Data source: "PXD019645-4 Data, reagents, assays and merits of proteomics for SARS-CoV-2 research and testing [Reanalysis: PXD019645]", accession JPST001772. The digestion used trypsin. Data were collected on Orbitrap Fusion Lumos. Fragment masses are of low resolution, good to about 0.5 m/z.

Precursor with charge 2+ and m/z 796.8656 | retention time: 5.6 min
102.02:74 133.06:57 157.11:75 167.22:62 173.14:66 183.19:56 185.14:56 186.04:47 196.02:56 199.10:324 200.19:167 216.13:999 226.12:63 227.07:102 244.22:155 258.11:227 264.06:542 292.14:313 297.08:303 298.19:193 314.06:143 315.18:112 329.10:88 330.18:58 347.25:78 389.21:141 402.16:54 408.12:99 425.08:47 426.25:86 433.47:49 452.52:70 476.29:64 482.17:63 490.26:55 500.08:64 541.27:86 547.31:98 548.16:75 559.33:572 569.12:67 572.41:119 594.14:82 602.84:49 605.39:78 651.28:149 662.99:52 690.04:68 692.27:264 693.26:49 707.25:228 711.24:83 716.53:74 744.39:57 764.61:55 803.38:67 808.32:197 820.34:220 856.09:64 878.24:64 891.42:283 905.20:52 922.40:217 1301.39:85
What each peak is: 389.21 y3, 490.26 y4, 547.31 y5, 707.25 y6, 808.32 y7, 922.40 y8, 244.22 b2, 572.41 b5, 258.11 y2-H2O, 226.12 b2-H2O, 227.07 b2-NH3, 297.08 b3-H2O, 425.08 b4-H2O, 426.25 b4-NH3, 102.02 a1, 216.13 a2
Plausible peptides: {"ENAQEVNTC(cam)GTLEK": 0.99}
Molecular formula: C63H105N19O27S
Matched intensity: 35%
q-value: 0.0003
Measured neutral mass: 1591.717 Da